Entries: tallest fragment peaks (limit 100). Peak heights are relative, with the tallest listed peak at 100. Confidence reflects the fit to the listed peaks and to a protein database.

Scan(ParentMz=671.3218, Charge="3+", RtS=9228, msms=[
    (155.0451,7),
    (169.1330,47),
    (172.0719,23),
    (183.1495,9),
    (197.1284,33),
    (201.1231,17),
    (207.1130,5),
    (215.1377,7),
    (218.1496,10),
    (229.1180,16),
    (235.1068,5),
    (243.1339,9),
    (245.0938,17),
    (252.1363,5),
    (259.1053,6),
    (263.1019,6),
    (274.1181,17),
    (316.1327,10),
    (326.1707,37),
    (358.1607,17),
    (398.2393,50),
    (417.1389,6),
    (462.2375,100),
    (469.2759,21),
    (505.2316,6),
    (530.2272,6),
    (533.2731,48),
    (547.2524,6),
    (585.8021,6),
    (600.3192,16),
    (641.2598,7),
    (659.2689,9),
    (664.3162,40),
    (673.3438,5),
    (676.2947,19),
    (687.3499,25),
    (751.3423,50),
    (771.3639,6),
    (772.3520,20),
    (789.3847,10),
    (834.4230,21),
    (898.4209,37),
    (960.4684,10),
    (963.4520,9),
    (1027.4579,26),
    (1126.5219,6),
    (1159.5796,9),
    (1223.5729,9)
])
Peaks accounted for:
mz,ion
218.1496,y2
462.2375,y4
533.2731,y5
664.3162,y6
751.3423,y7
898.4209,y8
1027.4579,y9
1126.5219,y10
1223.5729,y11
172.0719,b2
547.2524,b5
676.2947,b6
789.3847,b7
201.1231,y2-NH3
398.2393,y4-CH4SO
469.2759,y5-CH4SO
600.3192,y6-CH4SO
687.3499,y7-CH4SO
834.4230,y8-CH4SO
505.2316,y9-H2O++
1159.5796,y11-CH4SO
155.0451,b2-NH3
417.1389,b4-NH3
530.2272,b5-NH3
659.2689,b6-NH3
771.3639,b7-H2O
772.3520,b7-NH3
169.1330,int. PV-CO
197.1284,int. PV
207.1130,int. FS-CO
215.1377,int. LE-CO
229.1180,int. DL
235.1068,int. FS
243.1339,int. LE
245.0938,int. PM[+15.9949]
263.1019,int. FD
316.1327,int. APM[+15.9949]
326.1707,int. PVE
358.1607,int. DLE
Putative IDs:
- GNFDLEIPVEFSMAPM[+15.9949]AK: 0.99
Modified residues: oxidation on M16; Calculated monoisotopic mass: 2010.9431 Da; Share of listed intensity explained: 92%; Backbone bonds with an ion: 12 of 17; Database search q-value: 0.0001

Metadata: The proteins had been digested by trypsin. The mass spectrometer was Q Exactive Plus.